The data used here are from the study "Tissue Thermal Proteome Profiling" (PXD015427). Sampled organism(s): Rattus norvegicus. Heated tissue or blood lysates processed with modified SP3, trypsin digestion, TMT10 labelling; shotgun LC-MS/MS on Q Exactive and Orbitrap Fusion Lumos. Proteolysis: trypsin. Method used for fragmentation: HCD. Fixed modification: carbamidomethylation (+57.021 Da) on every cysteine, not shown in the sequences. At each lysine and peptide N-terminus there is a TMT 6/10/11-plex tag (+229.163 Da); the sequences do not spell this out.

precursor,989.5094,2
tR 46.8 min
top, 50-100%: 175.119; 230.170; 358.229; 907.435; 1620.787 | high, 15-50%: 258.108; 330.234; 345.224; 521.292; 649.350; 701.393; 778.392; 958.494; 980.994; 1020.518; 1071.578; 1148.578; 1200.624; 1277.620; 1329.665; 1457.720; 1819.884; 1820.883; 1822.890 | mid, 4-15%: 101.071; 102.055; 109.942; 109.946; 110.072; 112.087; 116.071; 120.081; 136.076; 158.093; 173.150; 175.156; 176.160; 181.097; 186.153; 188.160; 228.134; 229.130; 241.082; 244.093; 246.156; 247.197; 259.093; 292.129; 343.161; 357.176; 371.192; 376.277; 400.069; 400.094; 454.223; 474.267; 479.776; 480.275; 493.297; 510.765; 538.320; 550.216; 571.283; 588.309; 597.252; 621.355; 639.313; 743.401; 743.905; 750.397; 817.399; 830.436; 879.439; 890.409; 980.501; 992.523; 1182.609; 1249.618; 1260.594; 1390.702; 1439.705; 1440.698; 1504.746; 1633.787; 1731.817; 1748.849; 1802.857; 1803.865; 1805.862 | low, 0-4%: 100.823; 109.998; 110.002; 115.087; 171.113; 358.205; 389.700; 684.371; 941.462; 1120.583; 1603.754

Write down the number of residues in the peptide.
Residues: 14.

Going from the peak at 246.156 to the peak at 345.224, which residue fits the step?
The gap equals 99.068 and corresponds to valine (V), which has a residue mass of 99.068.

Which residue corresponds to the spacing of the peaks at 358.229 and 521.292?
The spacing of 163.063 matches tyrosine (Y), whose residue mass is 163.063.

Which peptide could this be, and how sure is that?
QYQEEIQELNEVAR, 0.99

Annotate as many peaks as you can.
b_1	358.229
tag ion	230.170
b_5	907.435
y_1	175.119
y_13	1620.787
a_1	330.234
p-NH3^2	980.994
b_6	1020.518
y_6	701.393
b_2	521.292
b_4	778.392
b_3	649.350
y_9	1071.578
y_11	1329.665
b_8	1277.620
y_10	1200.624
y_3	345.224
b_7	1148.578
y_12	1457.720
y_8	958.494
QE internal	258.108
y_7	830.436
NE internal	244.093
a_5	879.439
a_2	493.297
y_5	588.309
a_3	621.355
y_2	246.156
b_9	1390.702
y_2-NH3	229.130
y_12-NH3	1440.698
y_1-NH3	158.093
y_4	474.267
a_6	992.523
ELN internal	357.176
p-H2O^2	980.501
NEV internal	343.161
b_11	1633.787
y_5-NH3	571.283
E immonium	102.055
EIQ internal	371.192
a_4	750.397
y_12-H2O	1439.705
Y immonium	136.076
LN internal	228.134
b_10	1504.746
EE internal	259.093
b_8-NH3	1260.594
YQEE internal	550.216
Q immonium	101.071
b_5-NH3	890.409
YQ internal	292.129
EE-H2O internal	241.082
y_10-H2O	1182.609
a_8	1249.618
R-NH3 immonium	112.087
y_8-NH3	941.462
VA internal	171.113
y_13-NH3	1603.754
y_6-NH3	684.371
a_7	1120.583

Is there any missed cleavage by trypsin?
None.

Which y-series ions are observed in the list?
y1, y2, y3, y4, y5, y6, y7, y8, y9, y10, y11, y12 and y13.

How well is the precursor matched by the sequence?
The deviation from the calculated m/z of 989.5076 is +1.8 ppm.

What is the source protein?
FGFR1 oncogene partner 2 homolog (Fgfr1op2, Q6TA25), residues 45 to 58.